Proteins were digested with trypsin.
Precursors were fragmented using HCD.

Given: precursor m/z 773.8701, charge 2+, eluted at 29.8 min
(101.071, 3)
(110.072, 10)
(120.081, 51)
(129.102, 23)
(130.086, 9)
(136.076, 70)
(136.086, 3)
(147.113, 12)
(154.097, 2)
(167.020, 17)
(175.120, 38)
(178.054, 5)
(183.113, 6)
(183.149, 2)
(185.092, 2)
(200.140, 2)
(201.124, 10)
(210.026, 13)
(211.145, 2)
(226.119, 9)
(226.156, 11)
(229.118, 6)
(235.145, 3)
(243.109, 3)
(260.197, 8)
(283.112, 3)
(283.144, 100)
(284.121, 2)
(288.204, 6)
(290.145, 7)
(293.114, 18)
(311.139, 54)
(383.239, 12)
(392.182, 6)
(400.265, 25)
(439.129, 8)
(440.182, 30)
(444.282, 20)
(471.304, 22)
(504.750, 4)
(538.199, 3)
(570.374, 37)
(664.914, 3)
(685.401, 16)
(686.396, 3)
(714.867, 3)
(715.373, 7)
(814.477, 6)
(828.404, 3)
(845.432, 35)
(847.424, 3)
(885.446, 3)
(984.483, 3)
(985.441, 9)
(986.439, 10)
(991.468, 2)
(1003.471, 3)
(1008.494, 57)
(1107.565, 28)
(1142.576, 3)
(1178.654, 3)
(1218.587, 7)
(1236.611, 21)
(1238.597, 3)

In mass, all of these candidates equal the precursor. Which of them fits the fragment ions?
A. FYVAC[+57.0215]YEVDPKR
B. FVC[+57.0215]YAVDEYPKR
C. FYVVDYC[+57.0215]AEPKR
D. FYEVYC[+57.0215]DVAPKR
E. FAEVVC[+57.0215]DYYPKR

Best fit: D
Matching b and y ions: 4 for A, 2 for B, 4 for C, 12 for D and 2 for E.

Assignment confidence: 99%
Fragment assignments:
- Imm-F, 120.08
- Imm-Y, 136.08
- y1, 175.12
- internal EV-CO, 201.12
- internal PK, 226.16
- internal EV, 229.12
- a2, 283.14
- internal YE, 293.11
- b2, 311.14
- y3-NH3, 383.24
- internal YEV, 392.18
- y3, 400.27
- internal YC[+57.0215]D, 439.13
- b3, 440.18
- y4, 471.30
- y8++, 504.75
- internal VYC[+57.0215]D, 538.20
- y5, 570.37
- y6, 685.40
- y7-NH3, 828.40
- y7, 845.43
- y8-NH3, 991.47
- y8, 1008.49
- y9, 1107.57
- y10-H2O, 1218.59
- y10, 1236.61